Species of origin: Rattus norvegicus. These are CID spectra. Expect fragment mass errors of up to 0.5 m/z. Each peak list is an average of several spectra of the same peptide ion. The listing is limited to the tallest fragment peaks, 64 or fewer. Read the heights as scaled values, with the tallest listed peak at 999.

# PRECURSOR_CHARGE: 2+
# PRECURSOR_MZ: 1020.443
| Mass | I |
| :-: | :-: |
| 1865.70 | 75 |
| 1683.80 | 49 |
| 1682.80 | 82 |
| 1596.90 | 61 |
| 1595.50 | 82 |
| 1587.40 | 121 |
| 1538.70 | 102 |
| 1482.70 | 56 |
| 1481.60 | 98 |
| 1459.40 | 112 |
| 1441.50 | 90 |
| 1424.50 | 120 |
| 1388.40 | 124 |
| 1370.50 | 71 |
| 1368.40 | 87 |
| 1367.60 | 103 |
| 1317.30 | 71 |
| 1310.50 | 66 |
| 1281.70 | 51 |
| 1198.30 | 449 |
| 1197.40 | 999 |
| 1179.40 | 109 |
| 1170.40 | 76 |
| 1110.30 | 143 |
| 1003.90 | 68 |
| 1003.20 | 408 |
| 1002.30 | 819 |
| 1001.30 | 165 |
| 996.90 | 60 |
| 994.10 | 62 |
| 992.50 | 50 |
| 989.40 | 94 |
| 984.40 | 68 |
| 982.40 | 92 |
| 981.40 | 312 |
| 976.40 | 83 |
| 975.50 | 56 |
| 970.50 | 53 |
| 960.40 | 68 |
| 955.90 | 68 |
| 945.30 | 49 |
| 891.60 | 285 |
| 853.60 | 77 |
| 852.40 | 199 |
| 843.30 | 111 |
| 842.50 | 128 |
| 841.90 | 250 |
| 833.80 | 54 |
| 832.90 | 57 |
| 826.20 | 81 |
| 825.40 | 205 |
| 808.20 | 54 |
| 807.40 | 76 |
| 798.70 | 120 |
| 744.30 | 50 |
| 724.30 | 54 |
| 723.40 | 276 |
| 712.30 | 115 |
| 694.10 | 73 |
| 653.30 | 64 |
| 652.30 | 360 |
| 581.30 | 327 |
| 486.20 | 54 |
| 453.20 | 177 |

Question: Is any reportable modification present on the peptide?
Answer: No, none.

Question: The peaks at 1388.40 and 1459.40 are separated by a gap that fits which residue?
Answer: The separation is 71.00, consistent with alanine (A) at residue mass 71.04.

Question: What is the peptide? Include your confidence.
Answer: EEVSGGGGGISEEEAAQYDR (near certain, 99%)

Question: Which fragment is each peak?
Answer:
* 1197.40 = y10
* 1198.30 = y10 isotope
* 652.30 = y5
* 581.30 = y4
* 981.40 = y8
* 891.60 = y18 2+
* 723.40 = y6
* 841.90 = y17 2+
* 825.40 = b10-H2O
* 852.40 = y7
* 453.20 = y3
* 1110.30 = y9
* 1388.40 = b15
* 1587.40 = b17
* 798.70 = y16 2+
* 1424.50 = y13
* 712.30 = b9-H2O
* 1459.40 = b16
* 1179.40 = y10-H2O
* 1367.60 = y12
* 1538.70 = y15
* 1481.60 = y14
* 982.40 = y8 isotope
* 1441.50 = b16-H2O
* 1368.40 = y12 isotope
* 1595.50 = y16
* 1682.80 = y17
* 853.60 = y7 isotope
* 1170.40 = b13-H2O
* 1865.70 = b19
* 1370.50 = b15-H2O
* 1317.30 = b14
* 955.90 = y19 2+
* 1310.50 = y11
* 653.30 = y5 isotope
* 832.90 = y17-H2O 2+
* 1482.70 = y14 isotope
* 724.30 = y6 isotope
* 1683.80 = y17 isotope

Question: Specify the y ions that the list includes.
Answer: y3, y4, y5, y6, y7, y8, y9, y10, y11, y12, y13, y14, y15, y16, y17, y18 and y19.